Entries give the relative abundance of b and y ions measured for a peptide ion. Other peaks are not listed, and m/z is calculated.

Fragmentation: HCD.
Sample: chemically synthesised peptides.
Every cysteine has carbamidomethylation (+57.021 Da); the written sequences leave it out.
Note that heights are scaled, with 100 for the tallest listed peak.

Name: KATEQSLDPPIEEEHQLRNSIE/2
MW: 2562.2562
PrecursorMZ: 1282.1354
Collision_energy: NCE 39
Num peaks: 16
200.139 38 b2
301.187 34 b3
430.230 32 b4
558.288 20 b5
618.321 35 y5
645.320 20 b6
731.405 38 y6
758.404 27 b7
797.397 7 y13(2+)
845.923 19 y14(2+)
859.463 33 y7
873.431 100 b8
996.522 68 y8
1125.565 26 y9
1254.607 19 y10
1690.839 7 y14

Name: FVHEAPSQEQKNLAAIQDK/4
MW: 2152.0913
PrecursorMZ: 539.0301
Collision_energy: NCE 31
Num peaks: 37
147.113 10 y1
252.145 5 y4(2+)
262.140 19 y2
287.663 4 y5(2+)
292.645 2 b5(2+)
341.171 6 b6(2+)
384.203 16 b3
384.687 8 b7(2+)
390.198 22 y3
448.717 3 b8(2+)
500.793 3 y9(2+)
503.282 31 y4
503.588 3 b13(3+)
513.246 17 b4
527.267 4 b14(3+)
564.822 2 y10(2+)
574.320 100 y5
584.283 41 b5
629.344 7 y11(2+)
631.327 2 b17(3+)
636.325 2 y17(3+)
641.315 14 b11(2+)
645.357 27 y6
681.336 6 b6
693.373 5 y12(2+)
698.336 53 b12(2+)
736.889 4 y13(2+)
754.878 23 b13(2+)
758.441 3 y7
768.367 5 b7
785.415 4 y14(2+)
790.397 5 b14(2+)
825.915 3 b15(2+)
872.484 4 y8
896.426 4 b8
1025.469 5 b9
1153.527 9 b10

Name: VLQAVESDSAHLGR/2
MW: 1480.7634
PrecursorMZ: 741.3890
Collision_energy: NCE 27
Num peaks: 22
175.119 7 y1
213.160 17 b2
232.140 18 y2
341.218 41 b3
345.224 11 y3
412.255 41 b4
482.283 13 y4
511.324 19 b5
535.765 4 y10(2+)
553.320 3 y5
571.283 9 y11(2+)
635.313 73 y12(2+)
640.366 27 b6
691.855 30 y13(2+)
755.379 15 y7
842.425 49 b8
971.454 100 y9
1070.522 54 y10
1137.553 6 b11
1141.560 61 y11
1250.638 9 b12
1269.618 15 y12

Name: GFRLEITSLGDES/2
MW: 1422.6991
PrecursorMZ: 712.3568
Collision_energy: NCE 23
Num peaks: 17
106.050 6 y1
235.092 24 y2
350.119 12 y3
407.141 41 y4
409.232 24 b7(2+)
520.225 24 y5
595.314 41 b11(2+)
603.325 24 b5
607.257 35 y6
659.836 53 b12(2+)
708.305 29 y7
716.409 59 b6
817.457 47 b7
904.489 35 b8
1017.573 100 b9
1074.594 35 b10
1189.621 41 b11

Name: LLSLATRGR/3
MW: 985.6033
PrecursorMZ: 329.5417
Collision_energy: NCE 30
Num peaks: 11
175.119 12 y1
227.175 4 b2
232.140 6 y2
280.667 6 y5(2+)
337.209 10 y6(2+)
380.725 100 y7(2+)
437.267 46 y8(2+)
489.289 2 y4
560.326 6 y5
673.410 1 y6
760.442 1 y7

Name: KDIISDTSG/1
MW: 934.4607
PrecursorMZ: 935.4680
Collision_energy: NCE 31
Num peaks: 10
244.129 71 b2
357.213 100 b3
466.178 5 y5
470.297 100 b4
557.329 34 b5
579.262 9 y6
672.356 77 b6
692.346 5 y7
773.404 35 b7
860.436 25 b8

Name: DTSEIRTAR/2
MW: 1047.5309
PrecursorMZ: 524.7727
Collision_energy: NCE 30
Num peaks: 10
175.119 14 y1
217.082 7 b2
308.698 21 y5(2+)
347.204 3 y3
416.735 3 y7(2+)
433.157 3 b4
467.259 100 y8(2+)
702.342 2 b6
803.389 1 b7
874.427 6 b8

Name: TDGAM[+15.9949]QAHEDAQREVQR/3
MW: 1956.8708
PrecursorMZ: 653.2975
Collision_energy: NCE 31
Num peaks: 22
175.119 9 y1
217.082 24 b2
274.103 31 b3
345.140 11 b4
402.246 3 y3
443.746 70 y7(2+)
492.176 6 b5
501.260 15 y8(2+)
531.289 2 y4
565.781 24 y9(2+)
634.311 93 y10(2+)
669.829 100 y11(2+)
691.272 2 b7
733.858 82 y12(2+)
807.376 48 y13(2+)
828.331 2 b8
842.895 14 y14(2+)
871.405 62 y15(2+)
886.485 6 y7
892.387 2 b16(2+)
928.919 12 y16(2+)
1072.400 7 b10

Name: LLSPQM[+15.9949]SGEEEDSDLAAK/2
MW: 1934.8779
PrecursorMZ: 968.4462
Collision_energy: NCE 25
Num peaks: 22
147.113 1 y1
218.150 3 y2
227.175 3 b2
289.187 3 y3
314.207 3 b3
402.271 3 y4
604.330 2 y6
686.354 2 b6
719.357 2 y7
763.320 2 y14(2+)
773.386 1 b7
811.846 100 y15(2+)
848.400 2 y8
855.362 67 y16(2+)
911.904 2 y17(2+)
959.450 12 b9
977.442 3 y9
1163.506 5 y11
1250.538 6 y12
1397.574 3 y13
1622.685 3 y15
1709.717 1 y16